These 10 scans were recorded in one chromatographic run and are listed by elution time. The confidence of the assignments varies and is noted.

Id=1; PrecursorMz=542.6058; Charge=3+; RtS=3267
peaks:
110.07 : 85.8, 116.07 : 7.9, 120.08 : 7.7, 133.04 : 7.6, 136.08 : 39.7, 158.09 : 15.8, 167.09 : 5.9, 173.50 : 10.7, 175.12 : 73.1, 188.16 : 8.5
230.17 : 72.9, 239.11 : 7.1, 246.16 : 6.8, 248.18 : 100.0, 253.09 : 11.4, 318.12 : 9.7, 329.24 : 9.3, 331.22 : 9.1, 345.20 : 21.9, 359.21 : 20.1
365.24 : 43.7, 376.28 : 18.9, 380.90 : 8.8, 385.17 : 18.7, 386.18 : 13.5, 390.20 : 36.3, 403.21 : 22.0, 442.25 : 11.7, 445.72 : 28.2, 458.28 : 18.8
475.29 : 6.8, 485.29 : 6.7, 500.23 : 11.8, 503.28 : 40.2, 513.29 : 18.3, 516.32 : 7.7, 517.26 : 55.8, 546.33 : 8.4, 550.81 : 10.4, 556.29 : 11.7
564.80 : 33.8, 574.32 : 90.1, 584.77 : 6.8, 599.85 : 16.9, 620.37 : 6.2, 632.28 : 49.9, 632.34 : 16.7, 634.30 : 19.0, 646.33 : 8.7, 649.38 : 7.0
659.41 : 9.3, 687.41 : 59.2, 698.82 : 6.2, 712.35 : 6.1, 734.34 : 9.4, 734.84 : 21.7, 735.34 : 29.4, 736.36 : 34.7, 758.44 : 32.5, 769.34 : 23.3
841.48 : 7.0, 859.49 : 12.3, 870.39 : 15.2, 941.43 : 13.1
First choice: no reliable match

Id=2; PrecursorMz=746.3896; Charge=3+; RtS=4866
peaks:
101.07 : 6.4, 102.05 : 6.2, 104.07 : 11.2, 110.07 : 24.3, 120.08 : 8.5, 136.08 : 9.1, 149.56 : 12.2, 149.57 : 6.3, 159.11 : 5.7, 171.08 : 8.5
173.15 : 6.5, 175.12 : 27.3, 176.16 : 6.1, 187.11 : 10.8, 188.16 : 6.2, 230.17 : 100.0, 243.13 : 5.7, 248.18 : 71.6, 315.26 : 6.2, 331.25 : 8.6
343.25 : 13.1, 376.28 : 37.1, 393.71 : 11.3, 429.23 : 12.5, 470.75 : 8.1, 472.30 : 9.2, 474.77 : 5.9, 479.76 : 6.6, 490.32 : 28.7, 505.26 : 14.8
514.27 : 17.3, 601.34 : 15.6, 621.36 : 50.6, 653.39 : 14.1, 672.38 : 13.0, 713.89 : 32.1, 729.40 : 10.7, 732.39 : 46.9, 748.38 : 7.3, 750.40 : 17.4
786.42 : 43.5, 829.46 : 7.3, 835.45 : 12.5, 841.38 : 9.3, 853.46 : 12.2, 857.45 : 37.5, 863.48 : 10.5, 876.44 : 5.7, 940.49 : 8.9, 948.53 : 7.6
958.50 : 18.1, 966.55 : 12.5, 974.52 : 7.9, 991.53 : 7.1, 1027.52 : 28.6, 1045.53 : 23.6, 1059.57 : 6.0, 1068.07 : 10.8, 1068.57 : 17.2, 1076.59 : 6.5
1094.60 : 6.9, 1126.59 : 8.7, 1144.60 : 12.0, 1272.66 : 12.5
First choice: [+229.1629]-LEEAGGASAGQ[+0.9840]REGC[+57.0215]RK[+229.1629] isolated at M+2 [high]; else [+229.1629]-LEEAGGASAGQREGC[+57.0215]RK[+229.1629] isolated at M+3 [very low]
Interpreted peaks under the best match: [(102.05, "immonium E"), (230.17, "tag ion"), (315.26, "a1+"), (343.25, "b1+"), (376.28, "y1+"), (472.30, "b2+"), (601.34, "b3+"), (672.38, "b4+"), (729.40, "b5+"), (786.42, "b6+"), (829.46, "a7+"), (857.45, "b7+")]

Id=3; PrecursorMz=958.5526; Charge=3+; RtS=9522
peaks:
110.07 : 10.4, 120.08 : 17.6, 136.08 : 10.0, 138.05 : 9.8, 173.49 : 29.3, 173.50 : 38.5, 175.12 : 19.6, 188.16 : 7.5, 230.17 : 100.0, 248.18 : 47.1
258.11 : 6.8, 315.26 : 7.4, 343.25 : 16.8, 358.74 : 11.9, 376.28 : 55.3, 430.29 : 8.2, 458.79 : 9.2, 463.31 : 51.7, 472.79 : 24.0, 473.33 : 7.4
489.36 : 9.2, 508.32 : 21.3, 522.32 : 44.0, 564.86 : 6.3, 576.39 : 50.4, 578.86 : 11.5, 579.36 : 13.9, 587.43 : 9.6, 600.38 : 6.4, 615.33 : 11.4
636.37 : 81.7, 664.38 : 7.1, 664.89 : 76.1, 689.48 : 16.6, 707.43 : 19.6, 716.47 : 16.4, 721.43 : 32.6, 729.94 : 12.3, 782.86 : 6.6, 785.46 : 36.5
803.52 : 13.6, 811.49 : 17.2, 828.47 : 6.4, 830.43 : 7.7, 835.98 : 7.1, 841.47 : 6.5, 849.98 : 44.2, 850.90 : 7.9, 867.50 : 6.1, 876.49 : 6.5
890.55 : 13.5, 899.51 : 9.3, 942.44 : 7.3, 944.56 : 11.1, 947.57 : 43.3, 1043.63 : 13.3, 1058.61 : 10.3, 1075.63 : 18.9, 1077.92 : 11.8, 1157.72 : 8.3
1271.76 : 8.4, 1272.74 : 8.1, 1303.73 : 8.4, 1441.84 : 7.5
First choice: [+229.1629]-K[+229.1629]EPMVIN[+0.9840]GIQEVQGSNILSK[+229.1629] isolated at M+1 [high]
Interpreted peaks: [(230.17, "tag ion"), (258.11, "internal-QE"), (358.74, "b2++"), (376.28, "y1+"), (463.31, "y2+"), (472.79, "b4++"), (522.32, "b5++"), (576.39, "y3+"), (578.86, "b6++"), (579.36, "b6++ 13C"), (587.43, "b1+"), (636.37, "b7++"), (664.89, "b8++"), (689.48, "y4+"), (716.47, "b2+"), (721.43, "b9++"), (785.46, "b10++"), (803.52, "y5+"), (841.47, "b11-NH3++"), (849.98, "b11++"), (890.55, "y6+"), (899.51, "b12++"), (944.56, "b4+"), (947.57, "y7+"), (1043.63, "b5+"), (1058.61, "y8-NH3+"), (1075.63, "y8+"), (1441.84, "b9+")]

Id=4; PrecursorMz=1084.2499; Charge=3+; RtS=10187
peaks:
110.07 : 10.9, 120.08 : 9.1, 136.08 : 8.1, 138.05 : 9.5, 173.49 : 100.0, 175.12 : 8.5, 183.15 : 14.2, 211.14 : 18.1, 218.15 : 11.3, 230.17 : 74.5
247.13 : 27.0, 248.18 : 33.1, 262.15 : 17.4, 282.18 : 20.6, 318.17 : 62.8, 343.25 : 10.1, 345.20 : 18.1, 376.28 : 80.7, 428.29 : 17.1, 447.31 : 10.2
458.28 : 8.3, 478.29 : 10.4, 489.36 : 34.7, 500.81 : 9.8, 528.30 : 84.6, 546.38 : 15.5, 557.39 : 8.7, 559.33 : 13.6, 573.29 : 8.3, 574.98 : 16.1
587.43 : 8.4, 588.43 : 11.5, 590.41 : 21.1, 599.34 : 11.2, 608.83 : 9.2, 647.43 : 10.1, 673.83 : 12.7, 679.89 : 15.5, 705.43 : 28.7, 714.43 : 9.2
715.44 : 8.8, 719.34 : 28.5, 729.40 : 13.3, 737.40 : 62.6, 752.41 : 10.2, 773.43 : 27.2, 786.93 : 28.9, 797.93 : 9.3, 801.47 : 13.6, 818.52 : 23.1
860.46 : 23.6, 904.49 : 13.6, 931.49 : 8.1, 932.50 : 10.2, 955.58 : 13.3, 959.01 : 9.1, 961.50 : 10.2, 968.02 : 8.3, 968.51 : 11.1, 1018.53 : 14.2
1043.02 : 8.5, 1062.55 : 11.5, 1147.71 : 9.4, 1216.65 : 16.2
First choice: [+229.1629]-K[+229.1629]VNAEGSVDDVFSQVC[+57.0215]THLDTLK[+229.1629] isolated at M+1 [very high]
Interpreted peaks: [(110.07, "immonium H"), (120.08, "immonium F"), (230.17, "tag ion"), (376.28, "y1+"), (478.29, "y6++"), (489.36, "y2+"), (500.81, "b5++"), (587.43, "b1+"), (588.43, "b1+ 13C"), (590.41, "y3+"), (608.83, "y8++"), (679.89, "b9++"), (705.43, "y4+"), (737.40, "b10++"), (786.93, "b11++"), (818.52, "y5+"), (860.46, "b12++"), (955.58, "y6+"), (959.01, "b14-H2O++"), (968.02, "b14++"), (1216.65, "y8+")]

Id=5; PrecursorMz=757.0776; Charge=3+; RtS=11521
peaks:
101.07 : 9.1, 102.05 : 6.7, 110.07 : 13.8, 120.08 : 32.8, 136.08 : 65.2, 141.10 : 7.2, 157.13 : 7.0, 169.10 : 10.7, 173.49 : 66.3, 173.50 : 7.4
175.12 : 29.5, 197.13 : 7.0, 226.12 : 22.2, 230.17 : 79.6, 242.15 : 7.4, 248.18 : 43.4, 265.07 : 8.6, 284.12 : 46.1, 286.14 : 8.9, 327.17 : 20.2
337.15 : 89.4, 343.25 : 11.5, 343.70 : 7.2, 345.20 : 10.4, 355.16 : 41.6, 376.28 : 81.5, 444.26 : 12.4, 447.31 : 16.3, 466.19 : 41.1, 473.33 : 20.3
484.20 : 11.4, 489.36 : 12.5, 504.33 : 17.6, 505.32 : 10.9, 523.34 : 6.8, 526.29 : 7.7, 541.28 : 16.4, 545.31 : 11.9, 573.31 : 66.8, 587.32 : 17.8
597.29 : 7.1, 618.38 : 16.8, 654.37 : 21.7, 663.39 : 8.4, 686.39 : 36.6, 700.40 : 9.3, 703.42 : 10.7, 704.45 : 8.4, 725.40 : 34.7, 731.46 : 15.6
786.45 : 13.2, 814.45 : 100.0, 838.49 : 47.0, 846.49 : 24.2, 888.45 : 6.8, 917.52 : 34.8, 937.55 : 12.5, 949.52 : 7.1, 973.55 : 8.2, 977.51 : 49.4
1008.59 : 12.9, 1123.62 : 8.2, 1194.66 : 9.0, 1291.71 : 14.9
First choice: [+229.1629]-DVELQYPADAVLALTQHR isolated at M+1 [very high]
Interpreted peaks: [(101.07, "immonium Q"), (102.05, "immonium E"), (110.07, "immonium H"), (136.08, "immonium Y"), (175.12, "y1+"), (230.17, "tag ion"), (284.12, "internal-PAD"), (286.14, "internal-DAV"), (345.20, "b1+"), (355.16, "internal-PADA"), (444.26, "b2+"), (541.28, "y4+"), (545.31, "a3+"), (573.31, "b3+"), (654.37, "y5+"), (686.39, "b4+"), (725.40, "y6+"), (786.45, "a5+"), (814.45, "b5+"), (838.49, "y7+"), (937.55, "y8+"), (949.52, "a6+"), (977.51, "b6+"), (1008.59, "y9+"), (1123.62, "y10+"), (1194.66, "y11+"), (1291.71, "y12+")]

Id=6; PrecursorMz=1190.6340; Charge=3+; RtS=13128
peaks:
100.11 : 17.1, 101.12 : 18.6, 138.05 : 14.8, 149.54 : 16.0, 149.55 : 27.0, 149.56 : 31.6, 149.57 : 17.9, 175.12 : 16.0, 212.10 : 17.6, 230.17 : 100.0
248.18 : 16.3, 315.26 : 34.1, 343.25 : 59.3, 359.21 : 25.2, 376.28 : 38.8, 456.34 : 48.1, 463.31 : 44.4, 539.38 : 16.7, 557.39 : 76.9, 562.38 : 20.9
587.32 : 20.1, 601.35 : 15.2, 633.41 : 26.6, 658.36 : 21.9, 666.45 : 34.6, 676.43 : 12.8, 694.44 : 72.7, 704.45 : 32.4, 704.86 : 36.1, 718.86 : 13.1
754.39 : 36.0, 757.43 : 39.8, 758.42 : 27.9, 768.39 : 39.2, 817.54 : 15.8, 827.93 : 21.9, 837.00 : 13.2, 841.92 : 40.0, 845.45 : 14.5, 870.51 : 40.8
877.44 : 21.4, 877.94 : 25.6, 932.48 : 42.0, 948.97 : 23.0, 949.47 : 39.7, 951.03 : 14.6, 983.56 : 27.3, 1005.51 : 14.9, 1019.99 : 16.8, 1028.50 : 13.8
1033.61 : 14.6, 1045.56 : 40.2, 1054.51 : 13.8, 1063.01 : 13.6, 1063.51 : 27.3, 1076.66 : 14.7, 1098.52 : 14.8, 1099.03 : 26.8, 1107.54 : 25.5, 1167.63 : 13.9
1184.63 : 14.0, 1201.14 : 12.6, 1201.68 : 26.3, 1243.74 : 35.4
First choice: [+229.1629]-EVEAVIPDH[+57.0215]C[+57.0215]VFASNTSALPISEIAAVSK[+229.1629] [moderate]
Interpreted peaks: [(230.17, "tag ion"), (359.21, "b1+"), (376.28, "y1+"), (463.31, "y2+"), (562.38, "y3+"), (587.32, "b3+"), (633.41, "y4+"), (658.36, "b4+"), (704.45, "y5+"), (718.86, "b10++"), (757.43, "b5+"), (768.39, "b11++"), (817.54, "y6+"), (841.92, "b12++"), (870.51, "b6+"), (877.44, "b13++"), (877.94, "b13++ 13C"), (1019.99, "b16-NH3++"), (1028.50, "b16++"), (1033.61, "y8+"), (1063.01, "b17-H2O++"), (1063.51, "b17-NH3++"), (1098.52, "b18-H2O++"), (1099.03, "b18-NH3++"), (1107.54, "b18++"), (1184.63, "prec-H2O+++"), (1243.74, "y10+")]

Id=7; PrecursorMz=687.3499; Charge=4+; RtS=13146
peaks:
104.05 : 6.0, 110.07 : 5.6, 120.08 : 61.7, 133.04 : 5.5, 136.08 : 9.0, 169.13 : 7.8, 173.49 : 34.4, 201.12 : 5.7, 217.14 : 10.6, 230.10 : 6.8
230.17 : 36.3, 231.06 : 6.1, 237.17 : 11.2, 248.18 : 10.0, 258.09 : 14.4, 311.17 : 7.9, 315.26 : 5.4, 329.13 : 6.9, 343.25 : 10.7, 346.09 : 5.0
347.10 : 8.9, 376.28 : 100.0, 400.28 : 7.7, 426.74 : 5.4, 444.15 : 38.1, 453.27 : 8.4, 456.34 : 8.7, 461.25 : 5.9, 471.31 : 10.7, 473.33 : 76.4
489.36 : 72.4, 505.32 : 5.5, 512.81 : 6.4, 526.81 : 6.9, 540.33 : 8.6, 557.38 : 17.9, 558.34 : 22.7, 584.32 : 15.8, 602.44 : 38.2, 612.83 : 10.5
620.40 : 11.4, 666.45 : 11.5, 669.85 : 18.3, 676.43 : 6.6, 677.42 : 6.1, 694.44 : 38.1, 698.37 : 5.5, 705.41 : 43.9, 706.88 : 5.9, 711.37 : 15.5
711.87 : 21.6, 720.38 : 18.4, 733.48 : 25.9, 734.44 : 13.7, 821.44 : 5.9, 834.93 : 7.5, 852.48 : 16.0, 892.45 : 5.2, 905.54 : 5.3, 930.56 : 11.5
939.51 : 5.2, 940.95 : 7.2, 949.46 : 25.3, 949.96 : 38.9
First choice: [+229.1629]-AVASFFSSSC[+57.0215]VPC[+57.0215]ADPVNFPK[+229.1629] isolated at M+1 [very high]
Interpreted peaks: [(120.08, "immonium F"), (133.04, "immonium C(cam)"), (230.17, "tag ion"), (237.17, "y2++"), (311.17, "internal-PVN"), (329.13, "internal-PC[+57.0215]A"), (347.10, "internal-C[+57.0215]AD"), (376.28, "y1+"), (400.28, "b2+"), (444.15, "internal-PC[+57.0215]AD"), (471.31, "b3+"), (473.33, "y2+"), (540.33, "b4-H2O+"), (558.34, "b4+"), (620.40, "y3+"), (677.42, "a5+"), (705.41, "b5+"), (734.44, "y4+"), (852.48, "b6+"), (930.56, "y6+"), (939.51, "b7+")]

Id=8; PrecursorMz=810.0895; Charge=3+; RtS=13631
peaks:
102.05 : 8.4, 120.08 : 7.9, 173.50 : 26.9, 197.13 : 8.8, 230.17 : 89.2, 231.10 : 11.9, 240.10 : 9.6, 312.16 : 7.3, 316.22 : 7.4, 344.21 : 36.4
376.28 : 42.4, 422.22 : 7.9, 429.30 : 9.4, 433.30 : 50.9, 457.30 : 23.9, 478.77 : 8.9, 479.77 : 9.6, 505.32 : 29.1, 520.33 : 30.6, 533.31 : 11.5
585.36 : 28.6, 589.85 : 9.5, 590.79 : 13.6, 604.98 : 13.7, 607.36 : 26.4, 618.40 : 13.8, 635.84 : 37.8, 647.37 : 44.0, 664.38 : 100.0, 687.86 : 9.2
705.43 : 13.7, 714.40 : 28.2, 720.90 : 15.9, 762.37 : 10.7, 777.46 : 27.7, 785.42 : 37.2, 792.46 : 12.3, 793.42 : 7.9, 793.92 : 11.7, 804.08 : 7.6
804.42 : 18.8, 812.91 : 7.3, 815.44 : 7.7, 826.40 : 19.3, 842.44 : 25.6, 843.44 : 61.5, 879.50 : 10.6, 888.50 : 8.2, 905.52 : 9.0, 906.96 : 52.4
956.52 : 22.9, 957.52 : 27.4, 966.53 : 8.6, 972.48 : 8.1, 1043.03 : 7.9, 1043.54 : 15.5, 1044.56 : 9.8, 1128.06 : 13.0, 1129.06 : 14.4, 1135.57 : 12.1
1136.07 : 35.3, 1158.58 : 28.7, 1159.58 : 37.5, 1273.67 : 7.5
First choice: [+229.1629]-NLQEEISDLTEQLGSSGK[+229.1629] with a sodium ion in place of a proton (+21.982 Da) (unlocalised) [high]
Interpreted peaks: [(102.05, "immonium E"), (230.17, "tag ion"), (316.22, "a1+"), (344.21, "b1+"), (376.28, "y1+"), (429.30, "a2+"), (433.30, "y2+"), (457.30, "b2+"), (520.33, "y3+"), (585.36, "b3+"), (607.36, "y4+"), (635.84, "y10++"), (664.38, "y5+"), (714.40, "b4+"), (777.46, "y6+"), (793.42, "y13++"), (793.92, "y13++ 13C"), (804.08, "prec-H2O+++"), (804.42, "prec-NH3+++"), (815.44, "a5+"), (843.44, "b5+"), (888.50, "y7-NH3+"), (905.52, "y7+"), (956.52, "b6+"), (957.52, "b6+ 13C"), (1043.03, "y17++"), (1043.54, "y17++ 13C"), (1158.58, "b8+"), (1159.58, "b8+ 13C")]

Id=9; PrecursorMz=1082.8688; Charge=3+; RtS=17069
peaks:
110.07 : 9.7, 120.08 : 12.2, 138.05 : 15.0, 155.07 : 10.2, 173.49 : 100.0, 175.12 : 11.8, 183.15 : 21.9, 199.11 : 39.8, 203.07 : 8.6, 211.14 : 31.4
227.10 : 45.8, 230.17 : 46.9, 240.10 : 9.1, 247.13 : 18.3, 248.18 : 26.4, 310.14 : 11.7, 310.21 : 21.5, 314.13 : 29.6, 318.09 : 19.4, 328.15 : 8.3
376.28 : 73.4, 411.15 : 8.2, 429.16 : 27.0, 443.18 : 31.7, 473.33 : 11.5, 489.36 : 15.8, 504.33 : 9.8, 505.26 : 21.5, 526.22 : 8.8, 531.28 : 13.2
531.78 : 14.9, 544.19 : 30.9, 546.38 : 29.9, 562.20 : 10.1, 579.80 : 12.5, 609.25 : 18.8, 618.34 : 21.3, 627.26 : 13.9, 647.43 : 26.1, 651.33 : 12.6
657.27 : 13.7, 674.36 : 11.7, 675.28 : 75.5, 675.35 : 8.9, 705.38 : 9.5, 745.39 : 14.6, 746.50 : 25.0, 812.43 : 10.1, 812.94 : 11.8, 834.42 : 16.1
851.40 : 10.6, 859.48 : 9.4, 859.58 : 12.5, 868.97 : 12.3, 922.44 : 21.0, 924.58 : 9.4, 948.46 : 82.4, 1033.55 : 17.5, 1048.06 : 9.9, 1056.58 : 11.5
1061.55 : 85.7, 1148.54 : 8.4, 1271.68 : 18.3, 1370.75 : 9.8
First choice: [+229.1629]-GW[+31.9898]ISENIPIVITTEPTEDTTIPESDDL [low]
Interpreted peaks: [(230.17, "tag ion"), (247.13, "y2+"), (310.14, "internal-TEP-H2O"), (310.21, "internal-PIV"), (314.13, "internal-PES"), (318.09, "internal-SDD"), (328.15, "internal-TEP"), (429.16, "internal-PESD"), (443.18, "internal-PTED"), (505.26, "b2+"), (544.19, "internal-PESDD"), (618.34, "b3+"), (657.27, "y6-H2O+"), (675.28, "y6+"), (705.38, "b4+"), (834.42, "b5+"), (948.46, "b6+"), (1033.55, "a7+"), (1061.55, "b7+"), (1271.68, "b9+"), (1370.75, "b10+")]

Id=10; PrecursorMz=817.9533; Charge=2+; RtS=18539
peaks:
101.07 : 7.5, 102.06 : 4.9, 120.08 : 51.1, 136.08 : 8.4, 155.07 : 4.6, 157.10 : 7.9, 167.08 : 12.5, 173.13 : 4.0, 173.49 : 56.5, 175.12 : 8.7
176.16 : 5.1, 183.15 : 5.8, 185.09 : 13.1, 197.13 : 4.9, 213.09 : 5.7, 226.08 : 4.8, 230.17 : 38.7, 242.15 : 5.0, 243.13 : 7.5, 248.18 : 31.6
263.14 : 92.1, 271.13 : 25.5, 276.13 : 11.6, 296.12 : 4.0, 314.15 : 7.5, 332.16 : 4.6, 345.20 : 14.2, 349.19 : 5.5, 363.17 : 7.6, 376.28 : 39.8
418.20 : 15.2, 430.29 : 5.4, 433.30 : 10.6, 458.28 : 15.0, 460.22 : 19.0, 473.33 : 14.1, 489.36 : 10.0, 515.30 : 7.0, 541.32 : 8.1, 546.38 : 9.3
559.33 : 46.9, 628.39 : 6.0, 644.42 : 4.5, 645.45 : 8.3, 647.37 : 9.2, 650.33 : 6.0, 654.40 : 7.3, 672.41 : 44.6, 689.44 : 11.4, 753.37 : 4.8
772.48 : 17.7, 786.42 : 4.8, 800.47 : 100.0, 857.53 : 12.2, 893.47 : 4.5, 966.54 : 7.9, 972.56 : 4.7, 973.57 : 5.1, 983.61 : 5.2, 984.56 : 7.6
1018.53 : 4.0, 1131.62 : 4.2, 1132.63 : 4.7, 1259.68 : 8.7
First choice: [+229.1629]-DLTIQPSFQLPF [very high]
Interpreted peaks: [(101.07, "immonium Q"), (120.08, "immonium F"), (157.10, "internal-PS-CO"), (167.08, "internal-PS-H2O"), (185.09, "internal-PS"), (230.17, "tag ion"), (242.15, "internal-IQ"), (263.14, "y2+"), (276.13, "internal-FQ"), (314.15, "internal-PSF-H2O"), (332.16, "internal-PSF"), (345.20, "b1+"), (363.17, "internal-SFQ"), (430.29, "a2+"), (458.28, "b2+"), (460.22, "internal-QPSF"), (541.32, "b3-H2O+"), (559.33, "b3+"), (644.42, "a4+"), (654.40, "b4-H2O+"), (672.41, "b4+"), (772.48, "a5+"), (800.47, "b5+"), (966.54, "b7-H2O+"), (984.56, "b7+"), (1131.62, "b8+"), (1132.63, "b8+ 13C"), (1259.68, "b9+")]

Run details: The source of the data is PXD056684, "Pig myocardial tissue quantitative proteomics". Organism of origin: Sus scrofa domesticus. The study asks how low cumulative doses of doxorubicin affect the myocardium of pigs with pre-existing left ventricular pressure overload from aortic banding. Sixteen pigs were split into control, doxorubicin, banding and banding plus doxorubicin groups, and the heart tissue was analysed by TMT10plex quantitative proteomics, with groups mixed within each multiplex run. Experimental condition: strain: Large White; material: myocardial tissue. The protein sample was treated with trypsin for digestion. Acquisition: HCD on Orbitrap Fusion.